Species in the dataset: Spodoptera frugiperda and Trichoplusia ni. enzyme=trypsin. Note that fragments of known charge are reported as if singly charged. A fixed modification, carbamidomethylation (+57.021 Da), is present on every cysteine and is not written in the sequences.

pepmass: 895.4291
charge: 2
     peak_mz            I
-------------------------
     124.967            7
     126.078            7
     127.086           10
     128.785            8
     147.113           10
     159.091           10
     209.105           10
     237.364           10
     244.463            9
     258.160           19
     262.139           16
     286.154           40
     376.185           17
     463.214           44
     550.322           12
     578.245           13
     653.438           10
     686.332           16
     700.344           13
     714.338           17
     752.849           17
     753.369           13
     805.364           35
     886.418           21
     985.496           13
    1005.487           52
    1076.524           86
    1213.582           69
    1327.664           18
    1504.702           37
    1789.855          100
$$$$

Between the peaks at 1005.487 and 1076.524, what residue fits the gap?
Peak-to-peak difference 71.037; matches alanine (A), residue mass 71.037.

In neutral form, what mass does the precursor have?
Multiplying (m/z − 1.00728) by 2 gives a neutral mass of 1788.844 Da.

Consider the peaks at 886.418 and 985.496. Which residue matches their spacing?
They sit 99.078 apart, and that matches valine (V) (residue mass 99.068).

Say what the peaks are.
[(147.113, "y1 +K"), (262.139, "y2 +D"), (376.185, "y3 +N"), (463.214, "y4 +S"), (578.245, "y5 +D"), (805.364, "y7 +VQ"), (1005.487, "y9 +TV"), (1076.524, "y10 +A"), (1213.582, "y11 +H"), (1504.702, "y14 +AGY"), (752.849, "y14++"), (286.154, "b2 +VW"), (714.338, "b6"), (886.418, "b8 +AT"), (985.496, "b9 +V"), (1327.664, "b12 +VQD"), (258.160, "a2"), (1789.855, "prec"), (209.105, "HA internal"), (159.091, "imm(W)")]

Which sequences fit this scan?
VWAGYHATVVQDSNDK
Match probability: 0.99

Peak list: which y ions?
y1, y2, y3, y4, y5, y7, y9, y10, y11 and y14.